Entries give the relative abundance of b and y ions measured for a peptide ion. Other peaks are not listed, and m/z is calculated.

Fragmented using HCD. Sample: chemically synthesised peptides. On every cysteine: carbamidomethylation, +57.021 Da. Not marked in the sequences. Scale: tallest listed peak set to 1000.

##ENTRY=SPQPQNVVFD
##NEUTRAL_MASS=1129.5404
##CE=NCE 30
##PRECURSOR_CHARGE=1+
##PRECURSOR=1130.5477
mz, Abund, ion
313.151, 250, b3
410.203, 120, b4
652.305, 330, b6
751.373, 1000, b7
818.404, 790, y7
850.442, 430, b8

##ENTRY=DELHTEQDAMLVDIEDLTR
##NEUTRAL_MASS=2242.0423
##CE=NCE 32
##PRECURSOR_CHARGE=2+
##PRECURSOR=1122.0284
mz, Abund, ion
175.119, 340, y1
245.077, 320, b2
389.251, 360, y3
495.220, 670, b4
504.278, 270, y4
596.267, 490, b5
746.404, 710, y6
861.431, 570, y7
943.452, 860, y16²⁺
960.500, 500, y8
968.396, 240, b8
999.994, 310, y17²⁺
1039.433, 350, b9
1073.584, 360, y9
1170.473, 390, b10
1204.624, 430, y10
1275.661, 710, y11
1283.557, 180, b11
1382.626, 240, b12
1390.688, 470, y12
1518.747, 420, y13
1647.789, 540, y14
1748.837, 1000, y15

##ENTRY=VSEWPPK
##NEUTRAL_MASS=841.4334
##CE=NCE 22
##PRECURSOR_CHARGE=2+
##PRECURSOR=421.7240
mz, Abund, ion
147.113, 30, y1
187.108, 220, b2
244.166, 70, y2
316.150, 50, b3
341.218, 410, y3
372.190, 30, y6²⁺
502.230, 40, b4
527.298, 210, y4
599.282, 10, b5
656.340, 420, y5
696.335, 10, b6
743.372, 1000, y6

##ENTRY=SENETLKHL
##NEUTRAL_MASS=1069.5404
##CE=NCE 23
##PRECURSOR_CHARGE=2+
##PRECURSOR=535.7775
mz, Abund, ion
132.102, 60, y1
217.082, 560, b2
269.161, 380, y2
331.125, 110, b3
397.256, 170, y3
427.740, 1000, y7²⁺
460.167, 130, b4
470.230, 600, b8²⁺
492.261, 160, y8²⁺
510.340, 120, y4
561.215, 90, b5
611.388, 390, y5
674.299, 100, b6
740.430, 180, y6
802.394, 60, b7
854.473, 580, y7
939.453, 50, b8